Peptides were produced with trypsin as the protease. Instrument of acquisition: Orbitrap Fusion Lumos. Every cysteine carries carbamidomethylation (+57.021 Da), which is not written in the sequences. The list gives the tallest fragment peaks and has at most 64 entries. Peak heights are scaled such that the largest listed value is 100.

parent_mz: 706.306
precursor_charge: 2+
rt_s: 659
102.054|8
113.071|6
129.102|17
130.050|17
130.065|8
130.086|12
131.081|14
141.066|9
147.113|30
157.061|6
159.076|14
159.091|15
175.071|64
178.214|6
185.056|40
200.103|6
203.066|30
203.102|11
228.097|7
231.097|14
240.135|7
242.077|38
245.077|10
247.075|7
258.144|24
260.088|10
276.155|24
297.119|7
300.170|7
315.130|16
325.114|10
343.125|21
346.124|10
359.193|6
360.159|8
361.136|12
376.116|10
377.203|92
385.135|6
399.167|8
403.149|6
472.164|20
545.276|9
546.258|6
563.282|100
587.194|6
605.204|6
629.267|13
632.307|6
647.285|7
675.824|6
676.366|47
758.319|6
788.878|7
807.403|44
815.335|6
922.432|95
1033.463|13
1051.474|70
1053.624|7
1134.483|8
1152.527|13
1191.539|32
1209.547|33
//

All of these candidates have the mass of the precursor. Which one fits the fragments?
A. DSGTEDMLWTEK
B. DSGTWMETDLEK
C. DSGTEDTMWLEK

Chosen: A (DSGTEDMLWTEK).

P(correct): 0.99
Assignments: y1 +K = 147.113, y2 +E = 276.155, y3 +T = 377.203, y4 +W = 563.282, y5 +L = 676.366, y6 +M = 807.403, y7 +D = 922.432, y8 +E = 1051.474, y9 +T = 1152.527, y10 +G = 1209.547, b2 +DS = 203.066, b3 +G = 260.088, b4 +T = 361.136, b6 +ED = 605.204, y1-H2O = 129.102, y1-NH3 = 130.086, y2-H2O = 258.144, y3-H2O = 359.193, y4-H2O = 545.276, y4-NH3 = 546.258, y8-H2O = 1033.463, y10-H2O = 1191.539, b2-H2O = 185.056, b3-H2O = 242.077, b4-H2O = 343.125, b5-H2O = 472.164, b6-H2O = 587.194, a2 = 175.071, internal GT-CO = 131.081, internal GT-H2O = 141.066, internal GT = 159.076, internal TE-CO = 203.102, internal TE = 231.097, internal ED = 245.077, internal DM = 247.075, internal LW = 300.170, internal TED = 346.124, internal DML = 360.159, internal EDM = 376.116, internal GTED = 403.149, imm E = 102.054, imm W = 159.091